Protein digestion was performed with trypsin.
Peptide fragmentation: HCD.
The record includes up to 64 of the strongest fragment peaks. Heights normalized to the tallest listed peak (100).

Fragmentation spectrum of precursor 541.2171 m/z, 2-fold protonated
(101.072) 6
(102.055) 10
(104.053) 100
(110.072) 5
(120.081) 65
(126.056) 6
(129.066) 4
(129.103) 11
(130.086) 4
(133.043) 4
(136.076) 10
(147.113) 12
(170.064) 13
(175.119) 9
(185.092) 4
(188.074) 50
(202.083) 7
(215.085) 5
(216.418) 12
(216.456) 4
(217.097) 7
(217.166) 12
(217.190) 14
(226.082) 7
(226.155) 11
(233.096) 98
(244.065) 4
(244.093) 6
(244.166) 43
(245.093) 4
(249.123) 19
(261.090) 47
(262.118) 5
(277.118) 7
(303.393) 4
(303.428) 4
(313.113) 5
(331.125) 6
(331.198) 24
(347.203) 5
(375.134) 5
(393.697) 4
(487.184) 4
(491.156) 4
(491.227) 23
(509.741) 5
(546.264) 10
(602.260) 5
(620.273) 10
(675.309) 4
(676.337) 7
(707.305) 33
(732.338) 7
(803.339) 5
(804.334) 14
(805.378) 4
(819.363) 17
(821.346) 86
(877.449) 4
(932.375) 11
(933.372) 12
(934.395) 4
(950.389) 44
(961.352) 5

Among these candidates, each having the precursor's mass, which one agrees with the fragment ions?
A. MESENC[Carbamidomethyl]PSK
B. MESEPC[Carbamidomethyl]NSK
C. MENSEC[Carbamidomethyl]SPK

C fits best.

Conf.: very high
Fragment assignments:
m/z 102.055: E immonium
m/z 104.053: M immonium
m/z 129.103: y1-H2O+
m/z 130.086: y1-NH3+
m/z 133.043: C(cam) immonium
m/z 147.113: y1+
m/z 185.092: int SP
m/z 202.083: int NS
m/z 226.082: int EN-H2O
m/z 226.155: y2-H2O+
m/z 233.096: a2+
m/z 244.093: int EN
m/z 244.166: y2+
m/z 261.090: b2+
m/z 313.113: int ENS-H2O
m/z 331.125: int ENS
m/z 331.198: y3+
m/z 375.134: b3+
m/z 491.156: int NSEC[Carbamidomethyl]
m/z 491.227: y4+
m/z 602.260: y5-H2O+
m/z 620.273: y5+
m/z 707.305: y6+
m/z 803.339: y7-H2O+
m/z 821.346: y7+
m/z 932.375: y8-H2O+
m/z 933.372: y8-NH3+
m/z 950.389: y8+